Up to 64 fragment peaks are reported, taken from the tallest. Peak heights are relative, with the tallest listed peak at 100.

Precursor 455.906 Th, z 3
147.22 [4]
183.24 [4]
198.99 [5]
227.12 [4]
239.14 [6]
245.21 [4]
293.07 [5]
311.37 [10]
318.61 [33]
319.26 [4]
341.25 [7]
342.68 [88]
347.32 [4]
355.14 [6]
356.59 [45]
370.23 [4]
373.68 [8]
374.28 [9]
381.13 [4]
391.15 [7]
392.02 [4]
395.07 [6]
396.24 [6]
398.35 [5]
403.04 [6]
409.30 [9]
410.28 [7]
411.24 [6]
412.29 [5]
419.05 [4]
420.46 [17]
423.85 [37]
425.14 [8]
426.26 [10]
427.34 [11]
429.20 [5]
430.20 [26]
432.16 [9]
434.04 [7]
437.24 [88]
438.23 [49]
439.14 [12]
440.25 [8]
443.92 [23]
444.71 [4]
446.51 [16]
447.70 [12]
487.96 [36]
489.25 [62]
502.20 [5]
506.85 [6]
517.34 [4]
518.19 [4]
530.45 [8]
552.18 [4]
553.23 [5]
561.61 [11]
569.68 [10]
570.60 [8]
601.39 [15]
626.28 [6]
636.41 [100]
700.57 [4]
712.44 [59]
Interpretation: [Acetyl]-TTPNKTPPGADPK - possible, 45%
Observed mass: 1364.696 Da
Ion assignments: 147.22 -> y(1), 430.20 -> y(4), 245.21 -> b(2), 601.39 -> b(12)-H2O++, 561.61 -> y(11)++ or b(11)++

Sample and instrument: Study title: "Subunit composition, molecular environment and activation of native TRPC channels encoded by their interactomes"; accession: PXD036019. Species listed for the study: Mus musculus and Rattus norvegicus. Experimental condition: material: brain plasma membrane-enriched fraction; genotype: TRPC6 knockout; extract: solubilised in ComplexioLyte CL-91. Digested with trypsin. Fragments were measured at unit resolution, so match them within 0.5 m/z.